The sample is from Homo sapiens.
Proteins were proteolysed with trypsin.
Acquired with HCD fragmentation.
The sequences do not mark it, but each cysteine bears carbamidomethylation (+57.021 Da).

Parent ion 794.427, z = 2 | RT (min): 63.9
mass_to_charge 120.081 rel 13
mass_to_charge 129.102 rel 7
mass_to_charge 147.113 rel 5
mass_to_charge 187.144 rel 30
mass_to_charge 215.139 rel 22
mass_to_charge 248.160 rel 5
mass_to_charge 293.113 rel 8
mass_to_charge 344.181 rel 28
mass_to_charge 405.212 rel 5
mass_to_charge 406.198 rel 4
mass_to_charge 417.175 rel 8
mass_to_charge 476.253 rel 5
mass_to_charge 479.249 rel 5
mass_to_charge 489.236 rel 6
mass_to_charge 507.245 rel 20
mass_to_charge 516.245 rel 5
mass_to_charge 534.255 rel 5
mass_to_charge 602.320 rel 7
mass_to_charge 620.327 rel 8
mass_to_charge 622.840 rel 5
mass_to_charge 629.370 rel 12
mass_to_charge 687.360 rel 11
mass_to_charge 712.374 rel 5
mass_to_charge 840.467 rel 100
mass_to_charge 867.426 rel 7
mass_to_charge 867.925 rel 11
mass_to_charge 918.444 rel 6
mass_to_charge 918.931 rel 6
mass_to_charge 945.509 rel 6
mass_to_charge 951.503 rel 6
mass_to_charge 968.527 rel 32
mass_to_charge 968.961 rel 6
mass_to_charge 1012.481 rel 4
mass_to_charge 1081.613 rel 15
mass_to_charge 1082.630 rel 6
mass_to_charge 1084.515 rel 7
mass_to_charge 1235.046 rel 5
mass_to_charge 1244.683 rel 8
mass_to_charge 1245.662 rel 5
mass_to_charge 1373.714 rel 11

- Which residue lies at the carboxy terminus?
  Lysine, K.

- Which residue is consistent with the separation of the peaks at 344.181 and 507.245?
  The gap is 163.064, which matches tyrosine (Y), residue mass 163.063.

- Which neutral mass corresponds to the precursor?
  Multiplying (m/z − 1.00728) by 2 gives a neutral mass of 1586.839 Da.

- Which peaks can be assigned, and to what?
    147.113 y1
  629.370 y6
  840.467 y8
  968.527 y9
  1081.613 y10
  1244.683 y11
  622.840 y11^2+
  1373.714 y12
  687.360 y12^2+
  215.139 b2
  344.181 b3
  507.245 b4
  620.327 b5
  129.102 y1-H2O
  951.503 y9-NH3
  476.253 y9-NH3^2+
  489.236 b4-H2O
  602.320 b5-H2O
  712.374 b13-H2O^2+
  187.144 a2
  479.249 a4
  293.113 internal EY
  405.212 internal YLQ
  406.198 internal IEY
  534.255 internal EYLQ

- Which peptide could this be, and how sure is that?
  TIEYLQPNPASRAK
Reliability: 99%
Runners-up: none close

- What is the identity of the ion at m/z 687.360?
  The signal at m/z 687.360 corresponds to y12^2+, namely the last 12 residues (EYLQPNPASRAK), charge 2+.

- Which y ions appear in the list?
  y1, y6, y8, y9, y10, y11 and y12.